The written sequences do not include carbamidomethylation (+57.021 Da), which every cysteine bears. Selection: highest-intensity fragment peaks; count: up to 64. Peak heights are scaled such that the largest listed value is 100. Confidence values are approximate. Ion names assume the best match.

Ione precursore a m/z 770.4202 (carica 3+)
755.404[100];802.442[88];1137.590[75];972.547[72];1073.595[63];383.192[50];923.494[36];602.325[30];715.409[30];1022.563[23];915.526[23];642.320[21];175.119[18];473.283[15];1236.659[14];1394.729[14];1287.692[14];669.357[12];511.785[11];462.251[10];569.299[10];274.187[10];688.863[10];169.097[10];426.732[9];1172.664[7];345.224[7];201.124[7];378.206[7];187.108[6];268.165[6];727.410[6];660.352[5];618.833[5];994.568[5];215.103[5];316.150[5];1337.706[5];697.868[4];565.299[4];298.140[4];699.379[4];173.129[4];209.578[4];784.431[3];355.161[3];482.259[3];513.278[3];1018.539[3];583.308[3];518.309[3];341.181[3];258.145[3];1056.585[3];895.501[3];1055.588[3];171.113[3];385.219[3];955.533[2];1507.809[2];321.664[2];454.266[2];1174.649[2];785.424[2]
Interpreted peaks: y1 (175.119), y2 (274.187), y3 (345.224), y4 (473.283), y5 (602.325), y6 (715.409), y7 (802.442), y8 (915.526), y9 (972.547), y10 (1073.595), y11 (1172.664), y12 (1287.692), b3 (385.219), b4 (513.278), b5 (642.320), b5++ (321.664), b6 (755.404), b6++ (378.206), b7++ (426.732), b8 (923.494), b8++ (462.251), b9 (1022.563), b9++ (511.785), b10 (1137.590), b10++ (569.299), b11 (1236.659), b11++ (618.833), b12 (1337.706), b12++ (669.357), b13 (1394.729), b13++ (697.868), b14 (1507.809), b19++ (1018.539), y7-H2O (784.431), y10-H2O (1055.588), b12-H2O++ (660.352), b13-H2O++ (688.863), a6 (727.410), a8 (895.501), a9 (994.568), int(PA) (169.097), int(AV) (171.113), int(VT-CO) (173.129), int(VD-CO) (187.108), int(VT) (201.124), int(VD) (215.103), int(VTG) (258.145), int(PAV) (268.165), int(DVT-H2O) (298.140), int(DVT) (316.150), int(PAVD) (383.192), int(PAVDV) (482.259), int(PAVDVT) (583.308), y10-H2O 13C (1056.585)
Proposed peptides:
* RVEQELPAVDVTGISLEQAVR - 99%
Modifications: none; Chemical formula: C99H169N29O34; Calculated mass: 2308.2387 Da; Error: +0.0 ppm; Matched intensity: 97%; Backbone bonds with an ion: 18 of 20; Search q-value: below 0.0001; Residues whose order the peaks leave open: R1-E3

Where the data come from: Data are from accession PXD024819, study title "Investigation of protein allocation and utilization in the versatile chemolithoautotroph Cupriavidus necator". Material from Cupriavidus necator H16 was analysed. Sample conditions: strain: H16 (DSM 428); genome: GCA_000009285.2; material: whole cells; setting: chemostat steady state; medium: minimal medium, ammonium limitation (fructose carbon source); dilution rate: 0.20 per hour. Proteins were proteolysed with trypsin. Spectra were recorded on Q Exactive HF using HCD fragmentation.